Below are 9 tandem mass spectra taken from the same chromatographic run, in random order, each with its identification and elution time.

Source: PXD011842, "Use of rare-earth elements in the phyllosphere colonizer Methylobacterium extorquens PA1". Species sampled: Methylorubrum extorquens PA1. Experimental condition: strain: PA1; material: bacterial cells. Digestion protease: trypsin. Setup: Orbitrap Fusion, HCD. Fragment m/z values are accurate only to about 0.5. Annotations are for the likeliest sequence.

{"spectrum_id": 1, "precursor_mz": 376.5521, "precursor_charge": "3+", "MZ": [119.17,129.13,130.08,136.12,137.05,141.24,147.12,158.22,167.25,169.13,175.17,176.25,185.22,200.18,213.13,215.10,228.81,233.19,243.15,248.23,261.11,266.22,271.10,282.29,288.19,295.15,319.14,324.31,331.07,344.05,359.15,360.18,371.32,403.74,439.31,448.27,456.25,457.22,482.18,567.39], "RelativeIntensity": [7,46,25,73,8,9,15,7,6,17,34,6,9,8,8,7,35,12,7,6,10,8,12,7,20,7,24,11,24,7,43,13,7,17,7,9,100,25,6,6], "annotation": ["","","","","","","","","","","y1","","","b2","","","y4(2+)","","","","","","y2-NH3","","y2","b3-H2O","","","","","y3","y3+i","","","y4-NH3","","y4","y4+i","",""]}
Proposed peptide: AKLETEPALR [99%]
Retention time: 23.1 min

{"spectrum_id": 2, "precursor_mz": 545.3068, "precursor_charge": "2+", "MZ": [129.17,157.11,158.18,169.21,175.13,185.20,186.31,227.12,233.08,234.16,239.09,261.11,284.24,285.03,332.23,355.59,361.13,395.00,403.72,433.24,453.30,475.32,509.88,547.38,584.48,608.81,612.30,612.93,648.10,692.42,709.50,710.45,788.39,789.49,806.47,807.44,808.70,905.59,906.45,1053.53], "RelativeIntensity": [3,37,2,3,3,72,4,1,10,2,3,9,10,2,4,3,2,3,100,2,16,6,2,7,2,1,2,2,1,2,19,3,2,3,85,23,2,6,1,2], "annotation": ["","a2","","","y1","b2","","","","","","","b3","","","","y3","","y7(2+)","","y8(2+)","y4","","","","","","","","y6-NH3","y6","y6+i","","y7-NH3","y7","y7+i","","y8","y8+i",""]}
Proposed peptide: AIVPYANSVR [99%]
Retention time: 42.3 min

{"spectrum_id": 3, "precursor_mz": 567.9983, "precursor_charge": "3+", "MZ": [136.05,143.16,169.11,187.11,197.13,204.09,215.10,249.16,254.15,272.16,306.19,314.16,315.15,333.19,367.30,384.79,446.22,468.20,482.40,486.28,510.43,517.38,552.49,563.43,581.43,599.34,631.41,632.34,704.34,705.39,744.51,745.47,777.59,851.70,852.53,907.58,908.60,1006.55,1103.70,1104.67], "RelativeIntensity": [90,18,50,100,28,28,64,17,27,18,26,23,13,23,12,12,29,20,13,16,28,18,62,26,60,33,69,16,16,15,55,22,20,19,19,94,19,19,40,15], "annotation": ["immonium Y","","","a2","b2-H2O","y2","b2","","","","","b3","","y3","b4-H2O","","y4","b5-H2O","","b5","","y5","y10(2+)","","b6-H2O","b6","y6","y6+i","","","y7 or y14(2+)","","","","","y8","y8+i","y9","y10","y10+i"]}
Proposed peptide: TLVATLPVYLNALEGK [99%]
Retention time: 94.4 min

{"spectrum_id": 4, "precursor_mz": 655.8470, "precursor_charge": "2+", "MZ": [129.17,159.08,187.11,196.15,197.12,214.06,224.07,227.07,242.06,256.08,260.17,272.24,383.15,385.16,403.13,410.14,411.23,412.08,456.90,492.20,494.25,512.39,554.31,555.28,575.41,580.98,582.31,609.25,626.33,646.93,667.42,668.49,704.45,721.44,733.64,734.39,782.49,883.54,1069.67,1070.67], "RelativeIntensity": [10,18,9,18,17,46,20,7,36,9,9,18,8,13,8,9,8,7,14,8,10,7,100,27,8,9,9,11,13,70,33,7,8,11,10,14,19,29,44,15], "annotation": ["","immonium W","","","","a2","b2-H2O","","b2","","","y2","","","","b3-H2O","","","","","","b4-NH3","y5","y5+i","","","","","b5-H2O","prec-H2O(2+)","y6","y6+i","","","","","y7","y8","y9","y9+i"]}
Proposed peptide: QIWTDIPGQPR [99%]
Retention time: 57.7 min

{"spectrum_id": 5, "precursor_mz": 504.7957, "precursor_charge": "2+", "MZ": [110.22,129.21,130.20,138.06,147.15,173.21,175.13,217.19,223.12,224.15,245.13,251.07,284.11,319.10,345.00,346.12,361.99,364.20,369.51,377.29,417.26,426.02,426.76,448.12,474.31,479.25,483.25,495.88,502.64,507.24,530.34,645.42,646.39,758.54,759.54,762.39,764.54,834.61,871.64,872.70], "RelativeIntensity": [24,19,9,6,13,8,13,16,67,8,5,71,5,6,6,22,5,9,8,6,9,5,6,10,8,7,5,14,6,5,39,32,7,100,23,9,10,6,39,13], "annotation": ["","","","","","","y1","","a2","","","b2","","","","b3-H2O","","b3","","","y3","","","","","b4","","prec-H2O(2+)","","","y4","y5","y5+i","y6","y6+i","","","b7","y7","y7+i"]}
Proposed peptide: HLIDLIER [98%]
Retention time: 51.1 min

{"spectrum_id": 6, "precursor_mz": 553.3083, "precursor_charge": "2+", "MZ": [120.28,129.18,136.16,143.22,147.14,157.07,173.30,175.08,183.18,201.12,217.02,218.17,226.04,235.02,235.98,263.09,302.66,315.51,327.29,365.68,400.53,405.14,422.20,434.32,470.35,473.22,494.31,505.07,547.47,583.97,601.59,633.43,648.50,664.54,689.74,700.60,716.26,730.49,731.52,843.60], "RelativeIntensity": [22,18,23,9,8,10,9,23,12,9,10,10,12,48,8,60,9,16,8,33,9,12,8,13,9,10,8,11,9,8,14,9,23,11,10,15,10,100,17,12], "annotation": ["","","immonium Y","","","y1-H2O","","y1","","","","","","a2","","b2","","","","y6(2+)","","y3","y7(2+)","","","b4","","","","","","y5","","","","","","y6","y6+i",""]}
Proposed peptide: VYIPLDVMR [99%]
Retention time: 72.0 min

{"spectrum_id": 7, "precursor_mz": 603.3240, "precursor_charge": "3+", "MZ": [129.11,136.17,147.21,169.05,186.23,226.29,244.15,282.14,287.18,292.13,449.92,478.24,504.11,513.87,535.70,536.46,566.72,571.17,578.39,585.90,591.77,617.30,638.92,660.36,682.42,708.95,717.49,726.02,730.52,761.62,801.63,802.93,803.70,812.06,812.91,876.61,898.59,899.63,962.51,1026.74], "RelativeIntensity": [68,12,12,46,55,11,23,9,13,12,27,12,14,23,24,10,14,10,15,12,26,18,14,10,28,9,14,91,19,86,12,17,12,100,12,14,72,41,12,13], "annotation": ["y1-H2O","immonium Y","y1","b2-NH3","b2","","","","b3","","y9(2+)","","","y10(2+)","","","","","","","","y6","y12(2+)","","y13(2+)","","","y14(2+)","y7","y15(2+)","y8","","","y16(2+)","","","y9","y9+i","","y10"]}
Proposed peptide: GQTASSSYKPALLSNGVK [99%]
Retention time: 36.6 min

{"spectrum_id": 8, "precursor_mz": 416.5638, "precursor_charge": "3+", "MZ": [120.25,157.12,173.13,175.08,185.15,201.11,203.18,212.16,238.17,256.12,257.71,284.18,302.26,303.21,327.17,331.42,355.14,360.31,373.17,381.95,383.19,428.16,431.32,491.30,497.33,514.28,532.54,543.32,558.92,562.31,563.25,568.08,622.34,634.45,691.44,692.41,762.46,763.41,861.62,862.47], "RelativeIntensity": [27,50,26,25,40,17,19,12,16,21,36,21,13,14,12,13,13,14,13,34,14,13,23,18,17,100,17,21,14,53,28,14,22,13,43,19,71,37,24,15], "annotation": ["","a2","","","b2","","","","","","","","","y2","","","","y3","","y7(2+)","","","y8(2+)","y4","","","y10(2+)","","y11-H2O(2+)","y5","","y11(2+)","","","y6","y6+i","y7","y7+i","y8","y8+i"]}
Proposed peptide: IATTVAEAMGRK [99%]
Retention time: 29.3 min

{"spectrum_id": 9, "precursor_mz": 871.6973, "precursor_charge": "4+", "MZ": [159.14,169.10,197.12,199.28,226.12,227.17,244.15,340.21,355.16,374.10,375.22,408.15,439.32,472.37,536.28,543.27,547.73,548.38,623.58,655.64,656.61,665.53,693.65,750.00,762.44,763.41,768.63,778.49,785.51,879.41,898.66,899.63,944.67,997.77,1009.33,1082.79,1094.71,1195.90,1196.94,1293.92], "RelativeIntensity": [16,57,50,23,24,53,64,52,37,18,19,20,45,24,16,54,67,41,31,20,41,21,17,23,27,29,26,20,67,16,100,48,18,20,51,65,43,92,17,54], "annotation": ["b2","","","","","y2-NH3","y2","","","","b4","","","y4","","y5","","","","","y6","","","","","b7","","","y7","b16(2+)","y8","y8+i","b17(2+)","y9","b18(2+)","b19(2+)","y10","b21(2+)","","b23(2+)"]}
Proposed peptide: TGDTLC[+57.0215]DPKDAVILEKMEFPEPVIEIAVEPK [99%]
Retention time: 94.3 min